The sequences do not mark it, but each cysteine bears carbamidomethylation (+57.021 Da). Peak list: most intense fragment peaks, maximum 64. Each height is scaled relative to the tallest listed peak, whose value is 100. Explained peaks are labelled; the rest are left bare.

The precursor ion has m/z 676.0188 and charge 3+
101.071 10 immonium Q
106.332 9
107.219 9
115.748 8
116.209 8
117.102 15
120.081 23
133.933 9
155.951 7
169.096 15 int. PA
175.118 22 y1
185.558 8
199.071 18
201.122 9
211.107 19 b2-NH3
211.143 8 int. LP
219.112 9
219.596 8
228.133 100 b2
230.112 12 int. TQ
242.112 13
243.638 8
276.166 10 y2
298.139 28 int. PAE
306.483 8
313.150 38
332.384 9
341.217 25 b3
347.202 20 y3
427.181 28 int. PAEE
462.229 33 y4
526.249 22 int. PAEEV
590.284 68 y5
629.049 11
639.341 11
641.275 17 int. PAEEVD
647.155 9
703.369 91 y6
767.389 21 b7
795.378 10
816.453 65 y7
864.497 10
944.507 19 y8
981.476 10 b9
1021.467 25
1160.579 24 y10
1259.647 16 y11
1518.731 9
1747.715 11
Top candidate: VQLPAEEVDTQLLQDATR
How sure: 0.99
Alternative assignments: none found
Mods: none | Calculated mass: 2025.0378 Da | Precursor mass error: -1.6 ppm | Cleavages seen: 13 of 17 | Source protein: U6 snRNA-associated Sm-like protein LSm2 (LOC116289196, A0A6P8H6B6) | Measured neutral mass: 2025.035 Da

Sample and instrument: Sample organism: Actinia fragacea. The sample: extract: SDT buffer protein extract, trypsin digest. Proteins were proteolysed with trypsin. The spectra were recorded on Q Exactive HF.